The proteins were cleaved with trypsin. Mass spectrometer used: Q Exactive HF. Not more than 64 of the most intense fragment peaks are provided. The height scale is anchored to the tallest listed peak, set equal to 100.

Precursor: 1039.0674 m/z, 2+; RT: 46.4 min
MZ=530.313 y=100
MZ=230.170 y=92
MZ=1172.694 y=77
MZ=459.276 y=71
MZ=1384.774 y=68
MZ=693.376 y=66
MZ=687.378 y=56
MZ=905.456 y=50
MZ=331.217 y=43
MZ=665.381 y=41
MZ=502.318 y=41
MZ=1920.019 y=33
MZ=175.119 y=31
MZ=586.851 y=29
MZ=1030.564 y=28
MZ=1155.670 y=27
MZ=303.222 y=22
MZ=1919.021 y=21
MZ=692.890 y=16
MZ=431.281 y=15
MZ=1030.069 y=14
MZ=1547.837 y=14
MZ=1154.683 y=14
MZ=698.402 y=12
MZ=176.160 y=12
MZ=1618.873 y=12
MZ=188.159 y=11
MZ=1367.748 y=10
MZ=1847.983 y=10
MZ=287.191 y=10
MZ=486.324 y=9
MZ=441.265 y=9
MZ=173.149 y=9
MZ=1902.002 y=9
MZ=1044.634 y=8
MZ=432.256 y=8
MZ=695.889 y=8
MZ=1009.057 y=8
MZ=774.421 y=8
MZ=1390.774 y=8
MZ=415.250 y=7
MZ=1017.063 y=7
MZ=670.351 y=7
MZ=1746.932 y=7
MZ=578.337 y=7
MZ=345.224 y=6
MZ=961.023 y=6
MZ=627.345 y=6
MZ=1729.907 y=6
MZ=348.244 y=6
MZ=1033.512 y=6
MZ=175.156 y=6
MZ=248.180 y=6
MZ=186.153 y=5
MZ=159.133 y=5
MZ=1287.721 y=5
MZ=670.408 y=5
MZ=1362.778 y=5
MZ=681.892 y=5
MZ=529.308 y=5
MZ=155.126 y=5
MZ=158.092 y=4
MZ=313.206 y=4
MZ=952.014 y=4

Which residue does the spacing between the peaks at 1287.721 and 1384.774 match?
Observed 97.053, residue mass 97.053, matched to proline (P).

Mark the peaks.
158.092: y_1-17
175.119: y_1
230.170: cleaved tag
303.222: a_1
331.217: b_1
345.224: y_3
431.281: a_2
432.256: y_4
441.265: b_2-18
459.276: b_2
486.324: internal QK(+229.16)
502.318: a_3
530.313: b_3
578.337: y_9-17^2
586.851: y_9^2
665.381: a_4
670.351: y_7-17
687.378: y_7
692.890: y_11^2
693.376: b_4
695.889: b_8^2
698.402: internal PDQK(+229.16)
774.421: y_12^2
905.456: b_6
952.014: b_14^2
1030.069: p-18^2
1030.564: p-17^2
1033.512: b_7
1044.634: y_8
1154.683: y_9-18
1155.670: y_9-17
1172.694: y_9
1287.721: y_10
1362.778: a_8
1367.748: y_11-17
1384.774: y_11
1390.774: b_8
1547.837: y_12
1618.873: y_13
1729.907: y_14-17
1746.932: y_14

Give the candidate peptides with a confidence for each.
- (+229.16)-TQAYPDQK(+229.16)PGTSGLR 0.99

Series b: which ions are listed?
b1, b2, b3, b4, b6, b7, b8 and b14.

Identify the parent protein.
Phosphoglucomutase-1 (PGM1, F6X8Q2), residues 9 to 23.